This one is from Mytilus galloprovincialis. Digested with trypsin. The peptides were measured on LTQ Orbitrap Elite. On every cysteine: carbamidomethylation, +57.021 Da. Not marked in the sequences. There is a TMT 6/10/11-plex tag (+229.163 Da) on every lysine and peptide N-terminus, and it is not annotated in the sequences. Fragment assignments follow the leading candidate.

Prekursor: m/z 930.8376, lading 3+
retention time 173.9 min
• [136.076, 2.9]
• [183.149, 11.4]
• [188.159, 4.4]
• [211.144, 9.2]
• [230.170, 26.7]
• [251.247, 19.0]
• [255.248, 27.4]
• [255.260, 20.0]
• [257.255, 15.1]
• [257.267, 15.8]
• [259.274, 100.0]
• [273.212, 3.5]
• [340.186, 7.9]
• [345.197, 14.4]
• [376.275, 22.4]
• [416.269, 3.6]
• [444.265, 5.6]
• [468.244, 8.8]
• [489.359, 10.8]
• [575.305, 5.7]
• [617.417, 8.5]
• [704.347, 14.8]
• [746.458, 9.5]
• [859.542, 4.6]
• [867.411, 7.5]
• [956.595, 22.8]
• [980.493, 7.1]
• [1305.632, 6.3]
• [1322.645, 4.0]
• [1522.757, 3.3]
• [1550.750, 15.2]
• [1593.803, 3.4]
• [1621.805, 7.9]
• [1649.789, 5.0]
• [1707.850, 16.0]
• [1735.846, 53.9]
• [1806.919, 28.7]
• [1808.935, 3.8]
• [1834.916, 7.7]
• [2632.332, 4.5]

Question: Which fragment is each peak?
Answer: {"376.275": "y1", "489.359": "y2", "617.417": "y3", "746.458": "y4", "859.542": "y5", "956.595": "y6", "345.197": "b1", "444.265": "b2", "575.305": "b3", "704.347": "b4", "867.411": "b5", "980.493": "b6", "1621.805": "b12", "1735.846": "b13", "1834.916": "b14", "1305.632": "b9-17", "416.269": "a2", "1593.803": "a12", "1707.850": "a13", "1806.919": "a14", "183.149": "int PL-28", "211.144": "int PL", "340.186": "int PLE", "468.244": "int PLEQ", "136.076": "Imm-Y", "230.170": "intact tag"}

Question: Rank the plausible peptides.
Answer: DVMEYLRGEVEANVPLEQIK [very strong]

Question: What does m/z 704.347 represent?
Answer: The peak at m/z 704.347 comes from b4, that is, the first 4 residues (DVME), charge 1+.

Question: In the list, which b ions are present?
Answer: b1, b2, b3, b4, b5, b6, b12, b13 and b14.

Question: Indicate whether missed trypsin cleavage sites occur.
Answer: Missed cleavages: 1; C-terminal to R7.